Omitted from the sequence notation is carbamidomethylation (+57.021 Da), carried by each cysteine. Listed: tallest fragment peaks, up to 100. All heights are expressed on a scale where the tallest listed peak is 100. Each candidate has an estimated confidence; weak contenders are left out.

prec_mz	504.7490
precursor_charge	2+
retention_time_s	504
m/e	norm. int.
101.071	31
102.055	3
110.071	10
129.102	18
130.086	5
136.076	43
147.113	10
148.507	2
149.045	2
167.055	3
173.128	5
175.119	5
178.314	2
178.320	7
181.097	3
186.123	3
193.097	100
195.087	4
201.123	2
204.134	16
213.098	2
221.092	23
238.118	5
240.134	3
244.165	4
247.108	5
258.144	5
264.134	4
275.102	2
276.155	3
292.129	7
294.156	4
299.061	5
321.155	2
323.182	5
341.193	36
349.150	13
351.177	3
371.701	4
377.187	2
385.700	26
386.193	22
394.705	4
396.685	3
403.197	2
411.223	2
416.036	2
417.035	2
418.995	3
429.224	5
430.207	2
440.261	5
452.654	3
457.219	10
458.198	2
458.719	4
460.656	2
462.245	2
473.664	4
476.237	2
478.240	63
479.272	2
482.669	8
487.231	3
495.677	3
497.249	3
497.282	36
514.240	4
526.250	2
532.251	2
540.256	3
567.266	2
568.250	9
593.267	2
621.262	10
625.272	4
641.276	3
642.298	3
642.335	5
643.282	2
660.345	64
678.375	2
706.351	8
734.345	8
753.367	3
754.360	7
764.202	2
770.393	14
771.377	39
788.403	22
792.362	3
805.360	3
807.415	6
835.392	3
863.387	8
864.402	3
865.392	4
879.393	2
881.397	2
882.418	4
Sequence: GYQYGVHGK [very strong, 99%]
Chemical formula: C46H65N13O13 | Intensity explained: 61% | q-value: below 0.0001 | Order taken from the database: none
Labelled peaks: 101.071 is imm Q | 110.071 is imm H | 129.102 is y1-H2O | 130.086 is y1-NH3 | 136.076 is imm Y | 147.113 is y1 | 186.123 is y2-H2O | 193.097 is a2 | 195.087 is internal HG | 204.134 is y2 | 221.092 is b2 | 264.134 is internal YQ-CO | 292.129 is internal YQ | 294.156 is internal GVH | 321.155 is a3 | 323.182 is y3-H2O | 341.193 is y3 | 349.150 is b3 | 351.177 is internal GVHG | 386.193 is y7-NH3 2+ | 394.705 is y7 2+ | 440.261 is y4 | 457.219 is internal YGVH | 476.237 is y8 2+ | 497.282 is y5 | 660.345 is y6 | 771.377 is y7-NH3 | 788.403 is y7 | 805.360 is b7
Further peaks fit a co-eluting peptide: RDEGYIEK, 2+, precursor 505.25. Ions: 276.155 is y2 | 458.198 is b4 | 621.262 is b5 | 734.345 is b6 | 863.387 is b7

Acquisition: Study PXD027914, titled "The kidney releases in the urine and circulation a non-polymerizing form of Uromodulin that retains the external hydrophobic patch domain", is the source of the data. Conditions of this sample: organism: Homo sapiens; method: Orbitrap Fusion Lumos, trypsin digest, EThcD. The peptides result from digestion with trypsin. Fragmented by HCD.